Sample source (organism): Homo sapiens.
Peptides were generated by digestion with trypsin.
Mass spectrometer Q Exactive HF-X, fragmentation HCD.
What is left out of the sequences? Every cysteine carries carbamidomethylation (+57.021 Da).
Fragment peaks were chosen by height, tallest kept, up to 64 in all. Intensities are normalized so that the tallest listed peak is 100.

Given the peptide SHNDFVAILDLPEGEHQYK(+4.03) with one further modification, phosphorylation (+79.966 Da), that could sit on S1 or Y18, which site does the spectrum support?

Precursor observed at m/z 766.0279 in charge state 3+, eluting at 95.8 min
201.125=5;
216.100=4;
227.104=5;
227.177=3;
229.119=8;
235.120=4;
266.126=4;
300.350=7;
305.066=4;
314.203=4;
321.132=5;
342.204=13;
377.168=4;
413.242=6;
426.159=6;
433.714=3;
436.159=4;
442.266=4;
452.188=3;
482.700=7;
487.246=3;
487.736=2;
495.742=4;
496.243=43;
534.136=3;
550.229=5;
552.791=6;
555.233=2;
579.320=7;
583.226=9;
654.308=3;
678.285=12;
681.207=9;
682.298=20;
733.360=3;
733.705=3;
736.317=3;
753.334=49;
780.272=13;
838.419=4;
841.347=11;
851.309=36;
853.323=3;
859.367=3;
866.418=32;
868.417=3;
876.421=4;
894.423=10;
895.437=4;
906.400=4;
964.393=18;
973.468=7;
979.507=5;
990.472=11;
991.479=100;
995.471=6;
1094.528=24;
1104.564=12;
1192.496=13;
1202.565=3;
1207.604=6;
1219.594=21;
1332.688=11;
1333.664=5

On the basis of y(8)(2+) at 496.243, b(7) at 851.309 and y(8) at 991.479, the site that fits is S1, not Y18. The site of modification is S1; the peptide is S(+79.97)HNDFVAILDLPEGEHQYK(+4.03).

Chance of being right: 99%
Labelled peaks: 991.48: y(8) | 753.33: b(7)-H3PO4 | 496.24: y(8)(2+) | 851.31: b(7) | 866.42: b(8)-H3PO4 | 1094.53: b(10)-H3PO4 | 1219.59: y(10) | 682.30: b(6)-H3PO4 | 964.39: b(8) | 1192.50: b(10) | 780.27: b(6) | 342.20: int(ILD) | 678.29: int(PEGEHQ) | 1104.56: y(9) | 1332.69: y(11) | 894.42: y(7) | 583.23: b(5)-H3PO4 | 681.21: b(5) | 229.12: int(LD) | 579.32: y(4) | 482.70: b(8)(2+) | 973.47: y(8)-H2O | 1207.60: b(11)-H3PO4 | 426.16: b(7)(2+) | 552.79: y(9)(2+) | 413.24: int(AILD) | 227.10: int(PE) | 550.23: int(PEGEH) | 201.13: int(LD-CO) | 979.51: b(9)-H3PO4 | 321.13: b(3)-H3PO4 | 305.07: b(2) | 377.17: b(7)-H3PO4(2+) | 436.16: b(4)-H3PO4 | 266.13: int(HQ) | 876.42: y(7)-H2O | 314.20: y(2) | 442.27: y(3) | 433.71: b(8)-H3PO4(2+) | 1202.57: y(10)-NH3 | 534.14: b(4) | 227.18: int(IL) | 452.19: int(GEHQ) | 733.36: precursor-H3PO4(3+) | 487.74: y(8)-NH3(2+)